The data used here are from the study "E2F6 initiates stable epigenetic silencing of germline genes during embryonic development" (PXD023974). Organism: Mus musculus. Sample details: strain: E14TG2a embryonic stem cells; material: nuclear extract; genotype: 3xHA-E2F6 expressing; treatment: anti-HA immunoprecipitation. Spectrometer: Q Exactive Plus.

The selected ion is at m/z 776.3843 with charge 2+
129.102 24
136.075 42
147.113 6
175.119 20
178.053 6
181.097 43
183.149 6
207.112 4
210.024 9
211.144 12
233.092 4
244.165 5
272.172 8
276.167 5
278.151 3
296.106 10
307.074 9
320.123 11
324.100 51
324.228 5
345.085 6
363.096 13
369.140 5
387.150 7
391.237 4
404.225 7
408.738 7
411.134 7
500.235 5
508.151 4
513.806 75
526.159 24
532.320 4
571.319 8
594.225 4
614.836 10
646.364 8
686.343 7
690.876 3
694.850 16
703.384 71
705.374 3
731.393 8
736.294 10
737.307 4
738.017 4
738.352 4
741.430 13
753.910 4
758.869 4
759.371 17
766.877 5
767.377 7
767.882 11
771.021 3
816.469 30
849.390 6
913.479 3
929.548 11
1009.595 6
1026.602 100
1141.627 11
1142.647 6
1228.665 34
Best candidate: YC[Carbamidomethyl]SDPLIGNKQTR (99%)
Formula: C65H106N20O22S
Theoretical neutral mass: 1550.7511 Da
Bond coverage: 12 of 12
Protein: Proliferation marker protein Ki-67 (Mki67, E9PVX6)
Protein positions: 1687-1699
Observed mass: 1550.754 Da
Peak assignments:
129.102 24 none
136.075 42 imm Y
147.113 6 none
175.119 20 y1
178.053 6 none
181.097 43 none
183.149 6 internal-PL-CO
207.112 4 none
210.024 9 none
211.144 12 internal-PL
233.092 4 none
244.165 5 none
272.172 8 none
276.167 5 y2
278.151 3 none
296.106 10 a2
307.074 9 none
320.123 11 none
324.100 51 b2
324.228 5 internal-PLI
345.085 6 internal-C[Carbamidomethyl]SD-H2O
363.096 13 internal-C[Carbamidomethyl]SD
369.140 5 none
387.150 7 none
391.237 4 none
404.225 7 y3
408.738 7 y7++
411.134 7 b3
500.235 5 none
508.151 4 b4-H2O
513.806 75 y9++
526.159 24 b4
532.320 4 y4
571.319 8 y10++
594.225 4 none
614.836 10 y11++
646.364 8 y5
686.343 7 none
690.876 3 none
694.850 16 y12++
703.384 71 y6
705.374 3 none
731.393 8 none
736.294 10 b6
737.307 4 b6 isotope
738.017 4 none
738.352 4 none
741.430 13 none
753.910 4 none
758.869 4 none
759.371 17 none
766.877 5 none
767.377 7 precursor-H2O++
767.882 11 precursor-H2O++ isotope
771.021 3 none
816.469 30 y7
849.390 6 b7
913.479 3 none
929.548 11 y8
1009.595 6 none
1026.602 100 y9
1141.627 11 y10
1142.647 6 y10 isotope
1228.665 34 y11